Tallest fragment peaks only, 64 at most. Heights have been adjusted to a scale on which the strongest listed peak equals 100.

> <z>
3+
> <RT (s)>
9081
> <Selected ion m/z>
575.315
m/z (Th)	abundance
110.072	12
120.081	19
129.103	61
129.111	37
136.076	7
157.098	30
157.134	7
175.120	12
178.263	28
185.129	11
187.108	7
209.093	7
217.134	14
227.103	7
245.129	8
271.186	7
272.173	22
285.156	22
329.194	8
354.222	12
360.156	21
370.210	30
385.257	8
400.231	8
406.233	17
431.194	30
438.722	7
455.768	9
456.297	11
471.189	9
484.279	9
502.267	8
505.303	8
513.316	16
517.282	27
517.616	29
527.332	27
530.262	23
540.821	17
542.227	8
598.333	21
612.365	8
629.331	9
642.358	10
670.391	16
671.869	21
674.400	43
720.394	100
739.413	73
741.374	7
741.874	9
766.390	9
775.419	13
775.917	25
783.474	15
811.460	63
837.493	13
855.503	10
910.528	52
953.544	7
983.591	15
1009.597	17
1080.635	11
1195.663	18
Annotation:
| m/z | ion |
|---|---|
| 175.12 | y1 +R |
| 272.17 | y2 +P |
| 385.26 | y3 +I |
| 456.30 | y4 +A |
| 527.33 | y5 +A |
| 674.40 | y6 +F |
| 811.46 | y7 +H |
| 406.23 | y7^2 |
| 910.53 | y8 +V |
| 455.77 | y8^2 |
| 1009.60 | y9 +V |
| 505.30 | y9^2 |
| 1080.64 | y10 +A |
| 540.82 | y10^2 |
| 1195.66 | y11 +D |
| 598.33 | y11^2 |
| 671.87 | y12^2 +F |
| 720.39 | y13^2 +P |
| 157.10 | b2 +GV |
| 285.16 | b3 +Q |
| 775.42 | b15^2 |
| 329.19 | y6-NH3^2 |
| 775.92 | y14-NH3^2 |
| 129.10 | a2 |
| 157.13 | int(AI-CO) |
| 185.13 | int(AI) |
| 217.13 | int(PF-CO) |
| 245.13 | int(PF) |
| 360.16 | int(PFD) |
| 431.19 | int(PFDA) |
| 530.26 | int(PFDAV) |
| 629.33 | int(PFDAVV) |
| 110.07 | Imm-H |
| 120.08 | Imm-F |
Suggested sequence: GVQPFDAVVHFAAIPR [99%]
Molecular formula: C81H122N22O20; Monoisotopic mass: 1722.9206 Da; Bonds covered: 14 of 15; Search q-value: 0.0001; Protein match: Pprobable nucleoside-diphosphate-sugar epimerase protein (RHE_CH01659, Q2K9N1); Protein positions: 73-88; Species: Rhizobium etli; Measured neutral mass: 1722.923 Da; Residues the ladder does not order: G1-V2

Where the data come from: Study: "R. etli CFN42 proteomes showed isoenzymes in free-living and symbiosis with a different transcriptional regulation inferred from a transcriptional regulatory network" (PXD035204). organism=Rhizobium etli CFN 42. Proteins were digested with trypsin. For these measurements the instrument was LTQ and fragmentation was done by HCD.